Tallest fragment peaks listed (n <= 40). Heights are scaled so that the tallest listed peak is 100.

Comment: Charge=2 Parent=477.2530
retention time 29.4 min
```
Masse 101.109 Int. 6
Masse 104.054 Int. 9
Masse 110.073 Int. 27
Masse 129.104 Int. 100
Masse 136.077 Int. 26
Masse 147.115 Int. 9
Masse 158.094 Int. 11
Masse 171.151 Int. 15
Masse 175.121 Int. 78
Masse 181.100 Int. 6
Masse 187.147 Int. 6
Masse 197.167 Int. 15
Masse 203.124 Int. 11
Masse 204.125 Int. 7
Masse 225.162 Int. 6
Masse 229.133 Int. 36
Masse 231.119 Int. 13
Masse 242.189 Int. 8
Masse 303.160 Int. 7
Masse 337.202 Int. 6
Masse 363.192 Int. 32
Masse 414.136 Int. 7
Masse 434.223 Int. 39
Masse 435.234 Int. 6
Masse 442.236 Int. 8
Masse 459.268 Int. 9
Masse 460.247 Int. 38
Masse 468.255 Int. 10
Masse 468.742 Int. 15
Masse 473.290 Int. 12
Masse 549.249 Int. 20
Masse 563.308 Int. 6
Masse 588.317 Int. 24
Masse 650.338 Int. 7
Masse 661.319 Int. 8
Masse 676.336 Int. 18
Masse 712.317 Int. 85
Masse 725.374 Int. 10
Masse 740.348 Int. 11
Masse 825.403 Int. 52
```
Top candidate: KLYN[Deamidated]GAMR
Posterior probability: 99%
Mods: deamidation on N4 | Formula: C41H68N12O12S | Mass error: +12.0 ppm | Intensity explained: 43% | Bonds covered: 5 of 7 | Precursor neutral mass: 952.491 Da | Residues whose order the peaks leave open: G5-M7
Fragment matches: 101.109 a1, 104.054 Imm-M, 136.077 Imm-Y, 158.094 y1-NH3, 175.121 y1, 225.162 b2-NH3, 242.189 b2, 434.223 y4, 468.742 p-NH3²⁺, 549.249 y5, 712.317 y6, 825.403 y7

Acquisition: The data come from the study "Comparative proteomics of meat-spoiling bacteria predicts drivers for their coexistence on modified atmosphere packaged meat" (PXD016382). Conditions of this sample: material: bacterial cells; medium: meat simulation medium; time: exponential growth phase. The protease used was trypsin. Spectra were acquired by HCD fragmentation; the instrument was Q Exactive HF-X.